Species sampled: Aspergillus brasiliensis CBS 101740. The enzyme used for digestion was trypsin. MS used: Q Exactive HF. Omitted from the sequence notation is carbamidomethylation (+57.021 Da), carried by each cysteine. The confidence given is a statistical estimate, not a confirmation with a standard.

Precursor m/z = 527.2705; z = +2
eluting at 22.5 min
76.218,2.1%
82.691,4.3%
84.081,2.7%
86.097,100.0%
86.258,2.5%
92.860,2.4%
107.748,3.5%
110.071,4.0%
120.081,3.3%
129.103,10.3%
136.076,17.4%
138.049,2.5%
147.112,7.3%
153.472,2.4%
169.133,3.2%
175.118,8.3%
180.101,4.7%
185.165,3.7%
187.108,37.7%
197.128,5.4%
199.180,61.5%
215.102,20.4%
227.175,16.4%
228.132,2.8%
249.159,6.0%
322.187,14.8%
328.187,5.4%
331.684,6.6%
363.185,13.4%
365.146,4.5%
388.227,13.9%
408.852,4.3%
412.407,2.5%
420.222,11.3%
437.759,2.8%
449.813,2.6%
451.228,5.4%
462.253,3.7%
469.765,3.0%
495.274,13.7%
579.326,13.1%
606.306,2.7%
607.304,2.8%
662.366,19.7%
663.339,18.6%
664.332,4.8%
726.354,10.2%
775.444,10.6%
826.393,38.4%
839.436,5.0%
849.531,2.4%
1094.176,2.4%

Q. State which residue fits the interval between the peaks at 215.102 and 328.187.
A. The gap amounts to 113.085; the matching residue is leucine or isoleucine (L/I) at residue mass 113.084.

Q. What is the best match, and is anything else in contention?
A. DVIM[Oxidation]KEFR
Certainty: 90%

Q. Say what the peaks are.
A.
* 84.081 = Imm-K-17
* 86.097 = Imm-L/I
* 120.081 = Imm-F
* 175.118 = y1
* 187.108 = a2
* 215.102 = b2
* 322.187 = y2
* 328.187 = b3
* 388.227 = y6-64(2+)
* 420.222 = y6(2+)
* 437.759 = y7-64(2+)
* 451.228 = y3
* 469.765 = y7(2+)
* 495.274 = parent-64(2+)
* 579.326 = y4
* 726.354 = y5
* 775.444 = y6-64
* 839.436 = y6

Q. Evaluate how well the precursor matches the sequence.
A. With a calculated m/z of 527.2735, the error comes to -5.7 ppm.

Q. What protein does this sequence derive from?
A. RNA helicase (ASPBRDRAFT_378472, A0A1L9UVV3), residues 270 to 277.

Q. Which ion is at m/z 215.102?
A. For m/z 215.102, the assignment is b2: the first 2 residues (DV), charge 1+.